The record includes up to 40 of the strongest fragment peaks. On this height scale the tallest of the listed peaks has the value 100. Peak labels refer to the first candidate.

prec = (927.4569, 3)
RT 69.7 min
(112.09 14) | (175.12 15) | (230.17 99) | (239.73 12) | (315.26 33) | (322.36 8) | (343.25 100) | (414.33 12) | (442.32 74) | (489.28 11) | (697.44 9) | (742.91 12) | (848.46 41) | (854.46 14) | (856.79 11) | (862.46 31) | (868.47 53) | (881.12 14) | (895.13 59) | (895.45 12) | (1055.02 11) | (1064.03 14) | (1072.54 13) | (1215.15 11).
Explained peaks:
175.12 y1+
489.28 y4+
343.25 b1+
442.32 b2+
697.44 b5+
315.26 a1+
414.33 a2+
112.09 Imm-R-NH3
230.17 intact tag
Peptide candidates:
#1 [+229.1629]-LVPTGPTHREPS[+79.9663]PVRY[+79.9663]DNLSR: 55%
#2 [+229.1629]-LVPTGPT[+79.9663]HREPS[+79.9663]PVRYDNLSR: 15%
#3 [+229.1629]-LVPTGPT[+79.9663]HREPSPVRY[+79.9663]DNLSR: 15%
The site of the modification is ambiguous.
Neutral mass: 2779.349 Da

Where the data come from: Taxon: Homo sapiens. Recorded for this sample: material: epithelial cells; health: HER2-positive breast cancer; extract: phosphotyrosine immunoprecipitation and IMAC phosphopeptide enrichment. The protease used was trypsin. Which instrument and fragmentation? Q Exactive and HCD.